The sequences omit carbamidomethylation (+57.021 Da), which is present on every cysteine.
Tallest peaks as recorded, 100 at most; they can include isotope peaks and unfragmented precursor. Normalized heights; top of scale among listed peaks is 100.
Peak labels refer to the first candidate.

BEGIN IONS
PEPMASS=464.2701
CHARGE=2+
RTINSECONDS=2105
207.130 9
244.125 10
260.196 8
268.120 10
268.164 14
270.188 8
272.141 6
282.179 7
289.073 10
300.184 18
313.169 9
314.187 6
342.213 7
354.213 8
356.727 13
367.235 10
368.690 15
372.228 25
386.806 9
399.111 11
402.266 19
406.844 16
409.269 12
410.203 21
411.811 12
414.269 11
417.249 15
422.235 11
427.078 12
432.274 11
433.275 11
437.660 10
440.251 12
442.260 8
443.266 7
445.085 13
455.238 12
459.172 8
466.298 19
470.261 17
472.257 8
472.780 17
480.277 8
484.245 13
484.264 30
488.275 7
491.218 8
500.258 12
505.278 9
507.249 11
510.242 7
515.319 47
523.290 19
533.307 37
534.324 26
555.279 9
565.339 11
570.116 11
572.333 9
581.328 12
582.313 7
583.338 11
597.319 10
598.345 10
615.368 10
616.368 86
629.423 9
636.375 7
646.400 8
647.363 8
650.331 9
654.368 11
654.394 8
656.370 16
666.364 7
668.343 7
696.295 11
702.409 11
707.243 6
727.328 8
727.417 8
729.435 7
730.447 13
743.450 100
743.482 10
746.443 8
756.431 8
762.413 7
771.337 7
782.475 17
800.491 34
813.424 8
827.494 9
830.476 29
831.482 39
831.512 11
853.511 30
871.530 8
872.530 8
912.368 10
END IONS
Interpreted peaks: y2 +LK = 260.196, y4 +AA = 402.266, y5 +M = 533.307, y6 +L = 646.400, y7 +P = 743.450, y7++ = 372.228, y8 +S = 830.476, b7 = 668.343, b7-H2O = 650.331
Leading candidate: PSPLMAALK, 0.99
Modified residues: none; Formula: C42H74N10O11S; Theoretical neutral mass: 926.5259 Da; Error: -0.3 ppm; Explained intensity: 17%; From protein: ABC-type polysaccharide/polyol phosphate export system, permease component (CCNA_00671, A0A0H3C603); Order taken from the database: L8-K9

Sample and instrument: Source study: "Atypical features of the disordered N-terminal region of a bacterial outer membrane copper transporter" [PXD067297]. Material from Caulobacter vibrioides NA1000 was analysed. The sample: strain: NA1000; medium: PYE. The digest was prepared with trypsin. Mass spectrometer: timsTOF Pro.